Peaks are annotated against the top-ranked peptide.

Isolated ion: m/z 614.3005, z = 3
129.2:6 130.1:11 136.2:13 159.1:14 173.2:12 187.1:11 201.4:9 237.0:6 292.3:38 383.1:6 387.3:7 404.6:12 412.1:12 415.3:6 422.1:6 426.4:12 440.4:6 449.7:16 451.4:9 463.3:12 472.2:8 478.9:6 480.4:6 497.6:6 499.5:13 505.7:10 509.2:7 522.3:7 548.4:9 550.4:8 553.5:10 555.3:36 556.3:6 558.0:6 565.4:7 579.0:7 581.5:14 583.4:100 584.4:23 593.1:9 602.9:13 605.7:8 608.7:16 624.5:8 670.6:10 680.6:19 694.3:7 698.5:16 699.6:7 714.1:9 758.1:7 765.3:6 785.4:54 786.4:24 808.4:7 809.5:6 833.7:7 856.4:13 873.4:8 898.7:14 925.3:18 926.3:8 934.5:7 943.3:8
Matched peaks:
387.3  y3+ +LVR
583.4  y5+ +PV
292.3  y5++
698.5  y6+ +D
898.7  y8+ +LS
187.1  b2+ +GE
785.4  b7+
856.4  b8+ +A
943.3  b9+ +S
472.2  b9++
680.6  y6-H2O+
463.3  b9-H2O++
159.1  a2+
584.4  y5+ 13C
699.6  y6+ 13C
786.4  b7+ 13C
Top candidate: GESHVDC(+57.02)ASLSDPVLVR - 99%
Chemical formula: C76H125N23O28S
Monoisotopic mass: 1839.8785 Da
Explained intensity: 45%
Protein match: Glutamate--tRNA ligase 2 (gltX2, A9W982)
Protein positions: 163-179
Organism: Methylorubrum extorquens
Precursor neutral mass: 1839.880 Da
Stretches of unproven order: G1-E2, S3-C7, L10-S11, P13-V14, L15-R17

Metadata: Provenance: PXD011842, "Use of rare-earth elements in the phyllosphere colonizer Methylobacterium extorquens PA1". Species sampled: Methylorubrum extorquens PA1. Conditions of this sample: strain: PA1; material: bacterial cells; setting: in planta (Arabidopsis thaliana phyllosphere). Digest: trypsin. The fragmentation method was HCD, and the measurements were made on Orbitrap Fusion. Fragment tolerance: 0.5 m/z.